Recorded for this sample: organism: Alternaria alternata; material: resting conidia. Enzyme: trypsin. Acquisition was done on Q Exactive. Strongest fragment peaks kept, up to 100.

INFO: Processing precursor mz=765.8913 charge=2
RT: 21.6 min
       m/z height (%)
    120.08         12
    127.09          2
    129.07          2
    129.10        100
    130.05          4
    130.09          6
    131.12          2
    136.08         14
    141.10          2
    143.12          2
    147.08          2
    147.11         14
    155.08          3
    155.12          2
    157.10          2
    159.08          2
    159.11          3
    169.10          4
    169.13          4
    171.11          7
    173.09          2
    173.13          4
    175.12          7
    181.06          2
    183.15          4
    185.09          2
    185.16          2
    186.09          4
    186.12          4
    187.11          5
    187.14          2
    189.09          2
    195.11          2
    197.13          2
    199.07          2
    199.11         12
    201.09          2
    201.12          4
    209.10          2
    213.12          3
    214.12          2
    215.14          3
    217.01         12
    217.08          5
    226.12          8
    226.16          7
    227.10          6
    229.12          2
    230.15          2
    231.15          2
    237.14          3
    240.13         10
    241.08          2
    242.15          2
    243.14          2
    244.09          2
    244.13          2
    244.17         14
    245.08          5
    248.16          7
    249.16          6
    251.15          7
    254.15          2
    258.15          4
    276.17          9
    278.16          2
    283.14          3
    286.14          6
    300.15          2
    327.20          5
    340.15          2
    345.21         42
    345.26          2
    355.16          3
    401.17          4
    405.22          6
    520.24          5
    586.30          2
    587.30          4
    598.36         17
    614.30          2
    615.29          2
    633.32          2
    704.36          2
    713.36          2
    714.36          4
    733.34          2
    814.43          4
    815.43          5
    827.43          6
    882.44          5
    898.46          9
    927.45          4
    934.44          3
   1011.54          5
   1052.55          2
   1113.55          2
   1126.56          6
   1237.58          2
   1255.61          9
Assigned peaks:
120.08 imm(F)
129.10 y1-H2O
130.09 y1-NH3
147.11 y1
230.15 y2-H2O
248.16 y2
254.15 internal-GPV
276.17 b2
300.15 internal-DLA
327.20 y3-H2O
345.21 y3
405.22 b3
520.24 b4
598.36 y6
633.32 b5
704.36 b6
827.43 y8
898.46 y9
1011.54 y10
1126.56 y11
1255.61 y12
Suggested sequence: FKEDLANDGPVPTK
Probability correct: 0.99
Runners-up: none in contention
PTMs: none
Elemental formula: C68H107N17O23